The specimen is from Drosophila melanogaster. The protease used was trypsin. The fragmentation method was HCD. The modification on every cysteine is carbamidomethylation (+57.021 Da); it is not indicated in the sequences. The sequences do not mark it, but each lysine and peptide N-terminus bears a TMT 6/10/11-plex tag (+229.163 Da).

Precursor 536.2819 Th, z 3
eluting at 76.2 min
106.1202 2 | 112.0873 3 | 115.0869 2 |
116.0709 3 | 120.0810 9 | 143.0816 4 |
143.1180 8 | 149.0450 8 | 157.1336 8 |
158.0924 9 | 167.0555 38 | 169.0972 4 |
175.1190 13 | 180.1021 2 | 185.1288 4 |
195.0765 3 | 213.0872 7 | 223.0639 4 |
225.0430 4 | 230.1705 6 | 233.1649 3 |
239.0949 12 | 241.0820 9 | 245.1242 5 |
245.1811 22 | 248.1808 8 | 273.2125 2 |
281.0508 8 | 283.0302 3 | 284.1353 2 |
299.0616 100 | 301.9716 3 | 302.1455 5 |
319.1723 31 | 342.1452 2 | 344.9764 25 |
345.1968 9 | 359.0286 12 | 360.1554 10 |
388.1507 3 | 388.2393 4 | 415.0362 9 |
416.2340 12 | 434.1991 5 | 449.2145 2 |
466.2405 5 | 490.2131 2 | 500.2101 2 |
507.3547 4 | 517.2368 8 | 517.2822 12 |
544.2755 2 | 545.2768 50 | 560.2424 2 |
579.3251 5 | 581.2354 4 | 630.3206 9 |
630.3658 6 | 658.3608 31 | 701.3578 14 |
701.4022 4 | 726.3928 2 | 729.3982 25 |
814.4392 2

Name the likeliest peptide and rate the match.
DAELAIALM[+15.9949]DGSR (0.99)

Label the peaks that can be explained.
545.28	b3
319.17	y3
658.36	b4
729.40	b5
701.36	y7-CH4SO
175.12	y1
517.28	a3
416.23	b2
158.09	y1-NH3
345.20	b1
630.32	y6-CH4SO
517.24	y5-CH4SO
630.37	a4
230.17	intact tag
466.24	y9-H2O++
302.15	y3-NH3
245.12	y2-NH3
434.20	y4
388.24	a2
581.24	y5
701.40	a5
112.09	Imm-R-NH3
814.44	y8-CH4SO

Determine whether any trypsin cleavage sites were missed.
Zero.

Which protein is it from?
FI21236p1 (rump, Q9VHC7), residues 609 to 621.